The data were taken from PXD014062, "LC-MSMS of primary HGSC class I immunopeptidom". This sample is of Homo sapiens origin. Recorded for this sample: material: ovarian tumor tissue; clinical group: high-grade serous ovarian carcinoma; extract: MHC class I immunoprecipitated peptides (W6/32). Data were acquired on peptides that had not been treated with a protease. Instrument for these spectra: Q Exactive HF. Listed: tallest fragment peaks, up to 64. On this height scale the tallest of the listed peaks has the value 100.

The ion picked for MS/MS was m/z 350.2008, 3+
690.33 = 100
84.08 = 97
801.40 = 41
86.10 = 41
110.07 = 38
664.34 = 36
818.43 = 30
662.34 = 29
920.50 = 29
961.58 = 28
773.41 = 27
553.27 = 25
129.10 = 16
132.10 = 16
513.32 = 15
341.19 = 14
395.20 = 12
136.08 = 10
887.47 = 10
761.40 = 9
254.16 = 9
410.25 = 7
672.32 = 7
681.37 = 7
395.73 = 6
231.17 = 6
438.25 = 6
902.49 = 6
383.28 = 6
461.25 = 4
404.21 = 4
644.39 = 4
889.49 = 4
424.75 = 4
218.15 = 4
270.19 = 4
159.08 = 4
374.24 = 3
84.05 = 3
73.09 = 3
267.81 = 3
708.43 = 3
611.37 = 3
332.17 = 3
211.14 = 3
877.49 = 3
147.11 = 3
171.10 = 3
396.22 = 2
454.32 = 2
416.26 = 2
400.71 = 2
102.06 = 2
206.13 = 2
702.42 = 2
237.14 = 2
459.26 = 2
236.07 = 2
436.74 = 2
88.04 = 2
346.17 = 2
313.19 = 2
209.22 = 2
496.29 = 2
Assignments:
mz,ion
84.08,immonium K-NH3
86.10,immonium L/I
88.04,immonium D
110.07,immonium H
129.10,y1-H2O
147.11,y1
171.10,b3++
237.14,b2-NH3
254.16,b2
341.19,b3
395.20,b7++
410.25,a4
438.25,b4
553.27,b5
662.34,a6
672.32,b6-H2O
690.33,b6
902.49,b8
Suggested sequence: PRSPDHVLK (confidence 0.90); else KPRSPDHVL (confidence 0.10)
More than one sequence is compatible with the scan.
Theoretical neutral mass: 1047.5825 Da
Mass error: -1.9 ppm
Explained intensity: 53%
Bond coverage: 7 of 8
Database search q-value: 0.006
Taxon: Homo sapiens